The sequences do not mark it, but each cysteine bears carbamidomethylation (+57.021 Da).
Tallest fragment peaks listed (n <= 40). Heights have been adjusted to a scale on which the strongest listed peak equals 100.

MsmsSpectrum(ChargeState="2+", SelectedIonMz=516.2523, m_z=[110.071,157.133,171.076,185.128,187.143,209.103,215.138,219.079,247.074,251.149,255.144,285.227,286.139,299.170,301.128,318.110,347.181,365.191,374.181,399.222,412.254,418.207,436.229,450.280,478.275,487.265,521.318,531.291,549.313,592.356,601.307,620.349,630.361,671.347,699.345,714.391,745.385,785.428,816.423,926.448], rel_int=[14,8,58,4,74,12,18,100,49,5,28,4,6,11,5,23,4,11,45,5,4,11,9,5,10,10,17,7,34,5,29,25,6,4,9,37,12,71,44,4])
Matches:
1. DMALNIHAF [99%]
PTMs: none
Theoretical neutral mass: 1030.4906 Da
Intensity explained: 54%
Bond coverage: 5 of 8
Neutral mass: 1030.490 Da
Matched peaks: 110.071 (H immonium), 157.133 (int(AL-CO)), 185.128 (int(AL)), 209.103 (int(HA)), 219.079 (a2), 247.074 (b2), 251.149 (int(IH)), 299.170 (int(ALN)), 318.110 (b3), 365.191 (int(NIH)), 374.181 (y3), 412.254 (int(ALNI)), 436.229 (int(NIHA)), 478.275 (int(LNIH)), 487.265 (y4), 601.307 (y5), 714.391 (y6), 785.428 (y7)

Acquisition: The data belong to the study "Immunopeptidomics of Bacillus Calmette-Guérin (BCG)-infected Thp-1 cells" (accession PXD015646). Sample conditions: organism: Homo sapiens infected with Mycobacterium bovis BCG; strain: THP-1; material: macrophage-like cells (PMA-differentiated); treatment: infection with BCG-GFP; extract: HLA class I-bound peptides (W6/32 immunoprecipitation); fraction: pooled odd HPLC fractions. Enzyme field: none; sample not digested. Mass spectrometer: Orbitrap Fusion Lumos.